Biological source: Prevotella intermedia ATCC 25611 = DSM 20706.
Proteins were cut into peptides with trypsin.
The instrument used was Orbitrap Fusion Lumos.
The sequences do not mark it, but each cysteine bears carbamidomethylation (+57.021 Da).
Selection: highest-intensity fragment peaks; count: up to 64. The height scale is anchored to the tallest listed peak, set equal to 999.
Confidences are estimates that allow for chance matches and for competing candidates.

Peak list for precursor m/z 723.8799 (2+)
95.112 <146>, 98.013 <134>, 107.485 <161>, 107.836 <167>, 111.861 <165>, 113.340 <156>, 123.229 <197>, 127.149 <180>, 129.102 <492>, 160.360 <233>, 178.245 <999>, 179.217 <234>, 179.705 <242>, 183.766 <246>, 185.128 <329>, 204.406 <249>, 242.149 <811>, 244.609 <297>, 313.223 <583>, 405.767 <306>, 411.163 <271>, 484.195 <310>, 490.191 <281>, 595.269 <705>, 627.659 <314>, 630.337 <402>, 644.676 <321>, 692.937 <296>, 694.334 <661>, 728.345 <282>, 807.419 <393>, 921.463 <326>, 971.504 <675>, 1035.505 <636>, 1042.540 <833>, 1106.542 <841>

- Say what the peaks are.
  y4 at 595.269; y5 +V at 694.334; y6 +L at 807.419; y7 +N at 921.463; y8 +N at 1035.505; y9 +A at 1106.542; b2 +LA at 185.128; b3 +G at 242.149; y5-CH4SO at 630.337; y8-CH4SO at 971.504; y9-CH4SO at 1042.540

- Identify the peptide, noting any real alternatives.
  LAGVANNLVCLM[Oxidation]R (99%)

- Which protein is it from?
  Leucine rich repeat protein (CTI16_00635, A0AAJ3V953), residues 1130 to 1142 (other genes whose proteins hold it: 11).

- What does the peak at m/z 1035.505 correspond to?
  m/z 1035.505, ion y8, the last 8 residues (NNLVCLMR), charge 1+.

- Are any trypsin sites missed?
  There are none.